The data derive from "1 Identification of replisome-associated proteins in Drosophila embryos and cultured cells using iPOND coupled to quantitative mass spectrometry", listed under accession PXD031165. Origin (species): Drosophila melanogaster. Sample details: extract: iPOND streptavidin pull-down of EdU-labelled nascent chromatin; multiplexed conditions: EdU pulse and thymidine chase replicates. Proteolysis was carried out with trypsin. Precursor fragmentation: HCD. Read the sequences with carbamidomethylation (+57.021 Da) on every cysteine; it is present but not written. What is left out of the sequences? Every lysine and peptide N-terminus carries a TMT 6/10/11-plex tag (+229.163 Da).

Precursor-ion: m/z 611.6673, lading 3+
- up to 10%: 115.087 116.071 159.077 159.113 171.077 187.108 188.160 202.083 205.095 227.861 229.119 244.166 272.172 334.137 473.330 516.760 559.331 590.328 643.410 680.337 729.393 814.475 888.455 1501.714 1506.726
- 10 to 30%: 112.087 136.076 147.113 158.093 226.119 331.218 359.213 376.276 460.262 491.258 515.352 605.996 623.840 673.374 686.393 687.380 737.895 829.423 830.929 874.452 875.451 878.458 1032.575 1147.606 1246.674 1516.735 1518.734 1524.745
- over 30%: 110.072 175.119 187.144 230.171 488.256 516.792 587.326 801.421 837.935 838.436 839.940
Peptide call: EEVVDSNGNQKR (confidence 99%)
Molecular formula: C70[13C]8H131N21[15N]2O27; Theoretical neutral mass: 1831.9794 Da; Intensity explained: 55%; Neutral mass: 1831.980 Da; Residues whose order the peaks leave open: N7-K11
Ions assigned:
112.087	R-NH3 immonium
158.093	y1-NH3
175.119	y1
202.083	internal-SN
229.119	internal-EV
230.171	tag ion
331.218	a1
359.213	b1
460.262	a2
488.256	b2
515.352	y2-NH3
516.792	y7^2+
559.331	a3
587.326	b3
605.996	precursor-NH3^3+
623.840	y9^2+
643.410	y3-NH3
673.374	y10^2+
686.393	b4
737.895	y11^2+
801.421	b5
814.475	y5-NH3
888.455	b6
1032.575	y7
1147.606	y8
1246.674	y9